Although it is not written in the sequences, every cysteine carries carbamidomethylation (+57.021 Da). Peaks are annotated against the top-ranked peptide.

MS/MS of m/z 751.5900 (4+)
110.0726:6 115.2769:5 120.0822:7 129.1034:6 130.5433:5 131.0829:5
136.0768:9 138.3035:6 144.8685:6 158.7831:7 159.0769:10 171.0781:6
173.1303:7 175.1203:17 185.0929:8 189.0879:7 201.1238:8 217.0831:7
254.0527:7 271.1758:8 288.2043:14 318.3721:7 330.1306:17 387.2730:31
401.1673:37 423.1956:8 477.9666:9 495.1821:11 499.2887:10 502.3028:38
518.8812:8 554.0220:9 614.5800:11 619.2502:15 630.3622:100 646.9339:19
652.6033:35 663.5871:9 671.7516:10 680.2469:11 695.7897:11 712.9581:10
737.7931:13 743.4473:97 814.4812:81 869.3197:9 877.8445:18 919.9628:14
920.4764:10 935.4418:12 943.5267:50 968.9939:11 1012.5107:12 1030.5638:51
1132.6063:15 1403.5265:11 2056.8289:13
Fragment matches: H immonium at 110.0726, a2 at 131.0829, b2 at 159.0769, TS-H2O internal at 171.0781, y1 at 175.1203, TS internal at 189.0879, SE internal at 217.0831, y2-NH3 at 271.1758, y2 at 288.2043, y3 at 387.2730, y4 at 502.3028, y5 at 630.3622, b12-NH3++ at 671.7516, b12++ at 680.2469, y6 at 743.4473, y7 at 814.4812, b17-NH3++ at 877.8445, y18-H2O++ at 919.9628, y18-NH3++ at 920.4764, y8 at 943.5267, y9 at 1030.5638
Proposed sequence: ASM[Oxidation]DNENMHTPDIGGQGTTSEAIQDVIR (confidence 45%); else ASMDNENM[Oxidation]HTPDIGGQGTTSEAIQDVIR (confidence 40%)
Positional isomers that this scan does not fully resolve.
Protein match: Isocitrate dehydrogenase [NAD] subunit gamma, mitochondrial (IDH3G, P51553) | Precursor neutral mass: 3002.331 Da

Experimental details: The analysed material came from Homo sapiens. Method used for fragmentation: HCD.